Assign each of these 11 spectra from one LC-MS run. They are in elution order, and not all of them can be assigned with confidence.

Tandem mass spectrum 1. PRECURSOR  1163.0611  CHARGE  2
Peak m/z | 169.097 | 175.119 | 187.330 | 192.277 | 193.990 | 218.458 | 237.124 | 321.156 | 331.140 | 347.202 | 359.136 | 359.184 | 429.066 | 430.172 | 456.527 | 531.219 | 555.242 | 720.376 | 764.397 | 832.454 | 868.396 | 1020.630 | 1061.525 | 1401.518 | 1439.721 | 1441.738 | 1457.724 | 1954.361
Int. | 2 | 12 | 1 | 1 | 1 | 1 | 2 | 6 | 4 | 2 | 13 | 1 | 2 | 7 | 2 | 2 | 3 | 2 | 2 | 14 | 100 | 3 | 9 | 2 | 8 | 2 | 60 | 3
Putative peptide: unassigned

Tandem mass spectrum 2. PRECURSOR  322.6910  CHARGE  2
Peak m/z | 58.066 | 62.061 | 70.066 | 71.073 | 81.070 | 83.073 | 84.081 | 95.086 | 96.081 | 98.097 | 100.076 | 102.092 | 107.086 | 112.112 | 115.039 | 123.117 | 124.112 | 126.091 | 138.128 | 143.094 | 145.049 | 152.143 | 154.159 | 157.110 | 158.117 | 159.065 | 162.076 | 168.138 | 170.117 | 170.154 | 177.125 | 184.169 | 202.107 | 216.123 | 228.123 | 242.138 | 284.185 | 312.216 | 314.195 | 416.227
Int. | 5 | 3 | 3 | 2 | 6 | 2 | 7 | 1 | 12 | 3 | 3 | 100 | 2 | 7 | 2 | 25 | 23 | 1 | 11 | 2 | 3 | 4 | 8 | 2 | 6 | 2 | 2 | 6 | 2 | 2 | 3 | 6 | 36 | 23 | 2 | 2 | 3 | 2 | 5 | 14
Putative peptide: none found

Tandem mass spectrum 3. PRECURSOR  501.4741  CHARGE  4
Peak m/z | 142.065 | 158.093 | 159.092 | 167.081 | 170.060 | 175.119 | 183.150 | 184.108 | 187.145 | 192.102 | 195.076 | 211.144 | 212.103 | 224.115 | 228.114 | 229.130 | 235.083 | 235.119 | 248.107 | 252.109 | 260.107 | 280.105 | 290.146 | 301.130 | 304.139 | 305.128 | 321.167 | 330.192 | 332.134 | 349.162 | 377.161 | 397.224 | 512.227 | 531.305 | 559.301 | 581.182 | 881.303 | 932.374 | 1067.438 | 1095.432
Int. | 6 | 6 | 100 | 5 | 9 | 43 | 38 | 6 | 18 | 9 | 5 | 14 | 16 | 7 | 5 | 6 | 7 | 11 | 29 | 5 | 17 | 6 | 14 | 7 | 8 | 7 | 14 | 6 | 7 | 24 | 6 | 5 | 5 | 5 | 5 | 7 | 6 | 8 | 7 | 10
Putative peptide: unidentified

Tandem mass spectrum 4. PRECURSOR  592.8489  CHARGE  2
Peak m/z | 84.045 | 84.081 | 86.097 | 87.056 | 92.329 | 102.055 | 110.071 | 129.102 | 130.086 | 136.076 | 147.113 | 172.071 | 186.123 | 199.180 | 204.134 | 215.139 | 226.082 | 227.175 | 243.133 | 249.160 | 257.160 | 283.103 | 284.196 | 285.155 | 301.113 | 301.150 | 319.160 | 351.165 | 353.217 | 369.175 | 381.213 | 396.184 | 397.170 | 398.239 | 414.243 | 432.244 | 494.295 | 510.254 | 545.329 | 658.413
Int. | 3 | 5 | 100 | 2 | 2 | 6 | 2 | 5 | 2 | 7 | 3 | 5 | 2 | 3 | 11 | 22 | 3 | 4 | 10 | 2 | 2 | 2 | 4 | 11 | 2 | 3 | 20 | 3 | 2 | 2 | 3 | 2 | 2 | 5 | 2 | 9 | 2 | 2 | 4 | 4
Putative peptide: IENIGGEVLIK
Certainty: 0.30
Alternatives: another sequence or form - 0.70
Peak annotations: {"y1": 147.113, "y6": 658.413, "b2": 243.133, "y1-H2O": 129.102, "y1-NH3": 130.086, "b5-NH3": 510.254, "a2": 215.139, "int(LI-CO)": 199.180, "int(LI)": 227.175, "int(NIG)": 285.155, "E-H2O immonium": 84.045, "K-NH3 immonium": 84.081, "L/I immonium": 86.097, "N immonium": 87.056, "E immonium": 102.055}

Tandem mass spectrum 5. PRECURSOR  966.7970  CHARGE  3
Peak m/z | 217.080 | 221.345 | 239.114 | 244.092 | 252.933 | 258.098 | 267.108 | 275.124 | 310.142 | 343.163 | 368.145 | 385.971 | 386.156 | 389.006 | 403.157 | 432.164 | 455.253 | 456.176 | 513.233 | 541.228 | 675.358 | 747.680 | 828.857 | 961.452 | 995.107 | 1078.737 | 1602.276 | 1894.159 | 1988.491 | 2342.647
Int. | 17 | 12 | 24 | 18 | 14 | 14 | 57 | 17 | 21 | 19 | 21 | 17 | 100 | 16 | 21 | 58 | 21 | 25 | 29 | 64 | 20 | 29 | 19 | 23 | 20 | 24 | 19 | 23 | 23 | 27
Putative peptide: unassigned

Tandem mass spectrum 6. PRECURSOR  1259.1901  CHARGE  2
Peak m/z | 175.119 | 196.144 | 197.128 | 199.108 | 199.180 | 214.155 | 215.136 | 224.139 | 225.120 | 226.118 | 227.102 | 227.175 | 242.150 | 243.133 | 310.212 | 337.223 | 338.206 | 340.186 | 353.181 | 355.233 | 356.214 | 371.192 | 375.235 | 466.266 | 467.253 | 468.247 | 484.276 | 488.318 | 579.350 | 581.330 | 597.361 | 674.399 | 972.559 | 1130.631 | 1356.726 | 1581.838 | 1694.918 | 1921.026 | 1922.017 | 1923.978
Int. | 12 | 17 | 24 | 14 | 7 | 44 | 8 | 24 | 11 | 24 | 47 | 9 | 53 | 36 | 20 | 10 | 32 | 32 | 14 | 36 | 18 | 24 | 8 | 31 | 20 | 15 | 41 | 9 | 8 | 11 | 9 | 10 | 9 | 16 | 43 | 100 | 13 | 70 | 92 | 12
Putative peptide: QLIELPELPQPESAGQLWLTVR
Certainty: 0.99
Alternatives: none found
Peak annotations: {"y1": 175.119, "y3": 375.235, "y4": 488.318, "y5": 674.399, "y8": 972.559, "y10": 1130.631, "y12": 1356.726, "y14": 1581.838, "y15": 1694.918, "y17": 1921.026, "b2": 242.150, "b3": 355.233, "b4": 484.276, "b5": 597.361, "b2-H2O": 224.139, "b2-NH3": 225.120, "b3-H2O": 337.223, "b3-NH3": 338.206, "b4-H2O": 466.266, "b4-NH3": 467.253, "b5-H2O": 579.350, "a2": 214.155, "int(PE-CO)": 199.108, "int(LI-CO)": 199.180, "int(PQ)": 226.118, "int(PE)": 227.102, "int(LI)": 227.175, "int(IE)": 243.133, "int(ELP)": 340.186, "int(ELPQ)": 468.247, "y17 iso1": 1922.017}

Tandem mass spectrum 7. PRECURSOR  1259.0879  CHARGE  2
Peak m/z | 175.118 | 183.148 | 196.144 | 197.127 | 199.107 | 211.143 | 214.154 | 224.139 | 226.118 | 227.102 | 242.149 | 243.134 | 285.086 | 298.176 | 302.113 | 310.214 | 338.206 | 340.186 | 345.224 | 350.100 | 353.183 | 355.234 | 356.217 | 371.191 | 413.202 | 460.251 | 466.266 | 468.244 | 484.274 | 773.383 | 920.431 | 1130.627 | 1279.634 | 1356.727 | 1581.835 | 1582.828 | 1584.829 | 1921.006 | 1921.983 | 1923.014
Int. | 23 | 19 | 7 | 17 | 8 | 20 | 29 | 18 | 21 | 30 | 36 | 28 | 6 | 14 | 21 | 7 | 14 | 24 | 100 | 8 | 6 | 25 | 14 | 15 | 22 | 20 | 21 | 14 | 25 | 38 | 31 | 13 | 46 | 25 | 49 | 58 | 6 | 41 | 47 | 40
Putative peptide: no confident match
Part of the spectrum fits: QLIELPELPQPESAGQLWLTVR [z=2] - y1 175.118, b2 242.149, b3 355.234, b4 484.274, y10 1130.627, y12 1356.727, y14 1581.835, y17 1921.006

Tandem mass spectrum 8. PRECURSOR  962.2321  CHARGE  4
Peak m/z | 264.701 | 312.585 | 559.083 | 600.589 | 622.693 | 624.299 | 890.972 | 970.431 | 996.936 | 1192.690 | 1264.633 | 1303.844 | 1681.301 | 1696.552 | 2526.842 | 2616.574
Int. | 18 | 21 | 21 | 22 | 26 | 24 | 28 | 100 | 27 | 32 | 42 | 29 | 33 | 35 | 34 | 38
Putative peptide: (ac)-ATPVSLM(ox)DDQMVDM(ox)AFITQLTGLTDKWFDKLIK
Certainty: 0.20
Alternatives: (ac)-ATPVSLM(ox)DDQM(ox)VDMAFITQLTGLTDKWFDKLIK - 0.20; (ac)-ATPVSLMDDQM(ox)VDM(ox)AFITQLTGLTDKWFDKLIK - 0.15; another sequence or form - 0.45
Too few site-determining ions to place the modification firmly.
Peak annotations (best match): {"y9": 1192.690, "b9-H2O": 970.431}

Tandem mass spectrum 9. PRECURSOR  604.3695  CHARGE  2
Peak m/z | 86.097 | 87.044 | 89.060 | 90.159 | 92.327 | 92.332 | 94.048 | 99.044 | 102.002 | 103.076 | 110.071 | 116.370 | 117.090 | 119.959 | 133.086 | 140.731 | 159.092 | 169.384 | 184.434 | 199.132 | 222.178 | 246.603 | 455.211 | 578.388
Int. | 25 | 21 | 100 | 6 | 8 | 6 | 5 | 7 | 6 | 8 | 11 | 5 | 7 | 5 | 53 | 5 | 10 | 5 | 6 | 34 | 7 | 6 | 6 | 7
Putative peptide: unidentified

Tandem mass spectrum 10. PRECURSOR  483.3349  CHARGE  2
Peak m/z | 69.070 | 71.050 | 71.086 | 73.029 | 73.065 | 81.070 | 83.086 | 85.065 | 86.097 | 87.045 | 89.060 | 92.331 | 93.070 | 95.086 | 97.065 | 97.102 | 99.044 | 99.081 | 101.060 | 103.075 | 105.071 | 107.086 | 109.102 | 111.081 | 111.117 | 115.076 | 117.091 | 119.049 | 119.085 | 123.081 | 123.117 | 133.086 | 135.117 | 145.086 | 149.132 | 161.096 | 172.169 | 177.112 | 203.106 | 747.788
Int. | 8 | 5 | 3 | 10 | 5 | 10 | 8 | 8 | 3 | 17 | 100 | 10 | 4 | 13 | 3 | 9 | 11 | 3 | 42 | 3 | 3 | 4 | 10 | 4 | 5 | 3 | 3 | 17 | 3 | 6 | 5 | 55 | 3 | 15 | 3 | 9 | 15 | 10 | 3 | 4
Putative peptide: not identified

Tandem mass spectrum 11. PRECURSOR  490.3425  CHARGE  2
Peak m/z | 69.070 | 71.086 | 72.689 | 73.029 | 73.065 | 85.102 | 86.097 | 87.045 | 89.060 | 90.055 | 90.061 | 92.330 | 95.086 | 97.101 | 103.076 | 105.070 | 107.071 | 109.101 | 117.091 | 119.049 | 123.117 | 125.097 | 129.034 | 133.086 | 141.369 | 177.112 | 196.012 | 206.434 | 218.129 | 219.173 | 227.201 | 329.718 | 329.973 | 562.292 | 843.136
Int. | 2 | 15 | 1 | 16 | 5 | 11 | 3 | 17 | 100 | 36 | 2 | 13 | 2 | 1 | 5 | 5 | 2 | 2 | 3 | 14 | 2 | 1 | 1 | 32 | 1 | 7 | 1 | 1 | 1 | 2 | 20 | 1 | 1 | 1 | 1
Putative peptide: none found

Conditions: The proteins had been digested by trypsin. Frag. method: HCD.